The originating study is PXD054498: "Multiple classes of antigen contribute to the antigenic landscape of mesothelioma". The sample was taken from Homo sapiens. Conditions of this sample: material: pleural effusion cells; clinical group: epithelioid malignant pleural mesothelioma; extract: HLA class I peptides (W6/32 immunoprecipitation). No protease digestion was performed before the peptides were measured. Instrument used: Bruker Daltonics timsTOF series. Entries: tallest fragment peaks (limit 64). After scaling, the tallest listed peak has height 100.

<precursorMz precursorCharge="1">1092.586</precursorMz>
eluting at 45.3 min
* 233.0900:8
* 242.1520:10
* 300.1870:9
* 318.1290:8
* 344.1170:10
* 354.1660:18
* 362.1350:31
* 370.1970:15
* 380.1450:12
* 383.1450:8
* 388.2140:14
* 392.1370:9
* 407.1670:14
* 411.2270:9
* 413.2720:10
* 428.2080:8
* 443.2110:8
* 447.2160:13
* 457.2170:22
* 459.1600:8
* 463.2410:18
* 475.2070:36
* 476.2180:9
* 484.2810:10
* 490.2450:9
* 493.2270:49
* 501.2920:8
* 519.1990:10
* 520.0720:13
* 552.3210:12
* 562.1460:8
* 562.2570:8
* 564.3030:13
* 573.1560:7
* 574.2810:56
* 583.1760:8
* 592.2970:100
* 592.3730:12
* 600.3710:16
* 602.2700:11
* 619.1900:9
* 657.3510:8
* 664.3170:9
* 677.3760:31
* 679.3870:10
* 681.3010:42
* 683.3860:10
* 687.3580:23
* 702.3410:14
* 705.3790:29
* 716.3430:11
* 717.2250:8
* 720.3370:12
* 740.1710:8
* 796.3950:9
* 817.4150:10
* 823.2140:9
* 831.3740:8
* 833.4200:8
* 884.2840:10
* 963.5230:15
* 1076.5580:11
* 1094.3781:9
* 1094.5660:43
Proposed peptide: EYSIVIQQL (prob. 0.99)
Mods: none | Molecular formula: C50H81N11O16 | Calculated monoisotopic mass: 1091.5863 Da | Explained intensity: 45% | Cleavages seen: 6 of 8 | Taxon: Homo sapiens | Order not shown by the fragments: Y2-S3, Q8-L9
Fragment ions: {"242.1520": "y2-H2O", "300.1870": "internal SIV", "380.1450": "b3", "388.2140": "y3", "413.2720": "internal SIVI", "475.2070": "b4-H2O", "476.2180": "b4-H2O+i", "484.2810": "y4-NH3", "493.2270": "b4", "501.2920": "y4", "564.3030": "a5", "574.2810": "b5-H2O", "592.2970": "b5", "600.3710": "y5", "677.3760": "a6", "687.3580": "b6-H2O", "705.3790": "b6", "833.4200": "b7", "963.5230": "y8"}